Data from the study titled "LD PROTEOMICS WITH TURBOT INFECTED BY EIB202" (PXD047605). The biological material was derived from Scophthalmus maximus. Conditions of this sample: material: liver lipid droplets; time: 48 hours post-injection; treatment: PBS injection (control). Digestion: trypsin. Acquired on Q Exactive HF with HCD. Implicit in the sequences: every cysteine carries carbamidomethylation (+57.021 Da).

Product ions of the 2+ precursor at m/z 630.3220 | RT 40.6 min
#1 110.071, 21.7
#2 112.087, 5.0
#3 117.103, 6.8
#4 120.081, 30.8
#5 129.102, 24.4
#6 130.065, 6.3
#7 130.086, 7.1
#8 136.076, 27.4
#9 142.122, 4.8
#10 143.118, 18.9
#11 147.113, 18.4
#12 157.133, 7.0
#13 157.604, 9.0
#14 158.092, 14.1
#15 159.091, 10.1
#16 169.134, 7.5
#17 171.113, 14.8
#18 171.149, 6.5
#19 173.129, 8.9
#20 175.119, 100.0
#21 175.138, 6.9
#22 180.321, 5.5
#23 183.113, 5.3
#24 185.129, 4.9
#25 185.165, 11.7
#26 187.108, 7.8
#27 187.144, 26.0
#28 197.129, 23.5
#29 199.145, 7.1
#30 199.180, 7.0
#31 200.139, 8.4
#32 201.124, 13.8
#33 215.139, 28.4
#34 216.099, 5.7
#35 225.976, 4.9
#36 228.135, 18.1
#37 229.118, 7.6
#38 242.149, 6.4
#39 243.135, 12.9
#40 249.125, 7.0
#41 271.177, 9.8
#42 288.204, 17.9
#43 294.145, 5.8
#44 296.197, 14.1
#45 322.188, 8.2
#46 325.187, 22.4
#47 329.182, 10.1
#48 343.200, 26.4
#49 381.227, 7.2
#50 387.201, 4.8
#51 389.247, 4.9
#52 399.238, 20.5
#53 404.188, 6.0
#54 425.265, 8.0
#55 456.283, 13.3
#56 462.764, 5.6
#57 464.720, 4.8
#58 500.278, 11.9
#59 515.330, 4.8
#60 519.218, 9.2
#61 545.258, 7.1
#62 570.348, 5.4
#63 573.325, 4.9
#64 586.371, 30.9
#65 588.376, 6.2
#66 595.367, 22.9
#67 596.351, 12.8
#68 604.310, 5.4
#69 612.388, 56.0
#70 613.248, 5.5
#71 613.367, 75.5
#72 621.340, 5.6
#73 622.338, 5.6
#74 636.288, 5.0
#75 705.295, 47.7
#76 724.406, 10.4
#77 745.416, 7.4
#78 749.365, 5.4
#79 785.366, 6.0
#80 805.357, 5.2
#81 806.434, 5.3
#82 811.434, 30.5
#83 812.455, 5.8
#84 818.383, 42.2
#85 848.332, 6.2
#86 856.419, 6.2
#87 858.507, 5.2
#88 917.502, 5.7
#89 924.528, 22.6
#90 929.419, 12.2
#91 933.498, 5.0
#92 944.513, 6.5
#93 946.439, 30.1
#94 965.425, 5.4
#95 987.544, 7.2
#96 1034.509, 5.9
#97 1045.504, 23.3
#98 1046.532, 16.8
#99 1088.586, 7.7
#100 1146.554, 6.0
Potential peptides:
- LTVQIWDNDR - very high
Mods: none; Chemical formula: C55H86N16O18; Share of listed intensity explained: 31%; Cleavages seen: 8 of 9
Ions assigned: 175.119 y(1); 705.295 y(5); 818.383 y(6); 946.439 y(7); 215.139 b(2); 187.144 a(2); 197.129 b(2)-18; 1045.504 y(8); 158.092 y(1)-17; 296.197 b(3)-18; 929.419 y(7)-17; 724.406 b(6)-17; 159.091 imm. W; 329.182 internal TVQ; 519.218 y(4); 404.188 y(3); 1146.554 y(9); 112.087 imm. R-17; 464.720 y(7)-18^2
Likely also present: IGGM[+15.9949]QM[+15.9949]DTVLSEGLHLR, charge 3, m/z 630.31; its peaks: 171.113 b(2); 228.135 b(3); 288.204 y(2); 425.265 y(3); 595.367 y(5); 924.528 y(8)